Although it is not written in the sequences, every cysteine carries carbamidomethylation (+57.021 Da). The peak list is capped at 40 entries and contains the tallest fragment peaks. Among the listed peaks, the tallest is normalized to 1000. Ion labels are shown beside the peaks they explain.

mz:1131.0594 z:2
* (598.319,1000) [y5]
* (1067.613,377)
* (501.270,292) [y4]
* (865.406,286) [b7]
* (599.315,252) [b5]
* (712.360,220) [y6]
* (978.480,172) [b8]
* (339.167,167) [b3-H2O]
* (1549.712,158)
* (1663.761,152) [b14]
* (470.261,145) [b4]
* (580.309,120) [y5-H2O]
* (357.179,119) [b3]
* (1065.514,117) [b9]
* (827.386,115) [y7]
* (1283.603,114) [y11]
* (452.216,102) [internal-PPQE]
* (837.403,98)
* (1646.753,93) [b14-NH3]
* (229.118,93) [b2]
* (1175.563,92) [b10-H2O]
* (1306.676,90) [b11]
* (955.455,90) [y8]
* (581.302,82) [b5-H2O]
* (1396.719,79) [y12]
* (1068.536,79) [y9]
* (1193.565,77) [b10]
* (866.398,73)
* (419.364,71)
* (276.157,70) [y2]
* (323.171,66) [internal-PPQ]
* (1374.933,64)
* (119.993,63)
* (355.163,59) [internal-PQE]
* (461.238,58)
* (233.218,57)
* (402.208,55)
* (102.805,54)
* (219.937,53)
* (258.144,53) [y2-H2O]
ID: [+27.9949]-LSQLEEHLSQLQDNPPQEK 75%; alternatively LS[+27.9949]QLEEHLSQLQDNPPQEK 10%

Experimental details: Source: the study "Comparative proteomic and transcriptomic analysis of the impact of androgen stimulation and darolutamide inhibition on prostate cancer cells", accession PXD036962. The material is from Homo sapiens. Proteins were cut into peptides with trypsin. Peptides were fragmented with HCD and the spectra were recorded on Q Exactive Plus.